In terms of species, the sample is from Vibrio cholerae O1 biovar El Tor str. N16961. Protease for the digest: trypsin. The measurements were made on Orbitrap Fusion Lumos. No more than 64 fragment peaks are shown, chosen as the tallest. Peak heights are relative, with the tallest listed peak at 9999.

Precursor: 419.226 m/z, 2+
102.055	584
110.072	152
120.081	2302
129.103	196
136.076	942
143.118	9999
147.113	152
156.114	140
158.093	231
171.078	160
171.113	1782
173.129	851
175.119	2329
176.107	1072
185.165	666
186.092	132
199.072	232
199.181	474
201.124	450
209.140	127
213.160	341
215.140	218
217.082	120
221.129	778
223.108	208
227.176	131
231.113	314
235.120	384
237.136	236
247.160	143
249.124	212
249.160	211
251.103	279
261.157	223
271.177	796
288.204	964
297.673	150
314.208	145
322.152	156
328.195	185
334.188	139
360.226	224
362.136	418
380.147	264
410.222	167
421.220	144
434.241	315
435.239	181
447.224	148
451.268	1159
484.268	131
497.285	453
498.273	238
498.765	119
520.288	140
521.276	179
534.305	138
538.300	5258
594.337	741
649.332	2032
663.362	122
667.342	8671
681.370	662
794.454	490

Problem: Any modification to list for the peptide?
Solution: None to report.

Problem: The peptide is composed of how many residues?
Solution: 7 residues.

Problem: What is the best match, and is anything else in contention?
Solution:
1) GLESYIR	secure, 99%

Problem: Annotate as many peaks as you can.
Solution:
E immonium 102.055
Y immonium 136.076
a2 143.118
y1-NH3 158.093
b2 171.113
y1 175.119
internal ES-H2O 199.072
internal ES 217.082
internal SY-CO 223.108
internal SY 251.103
y2-NH3 271.177
y2 288.204
internal ESY-H2O 362.136
internal ESY 380.147
prec-H2O 2+ 410.222
y3-NH3 434.241
y3 451.268
y4-H2O 520.288
y4-NH3 521.276
y4 538.300
y5-H2O 649.332
y5 667.342
Probably mixed in: FTVLISPHVNK, charge 3, m/z 418.91; its peaks: y1 147.113, b2 249.124, y2 261.157, y3 360.226, y4 497.285, y5 594.337, y6 681.370, y7 794.454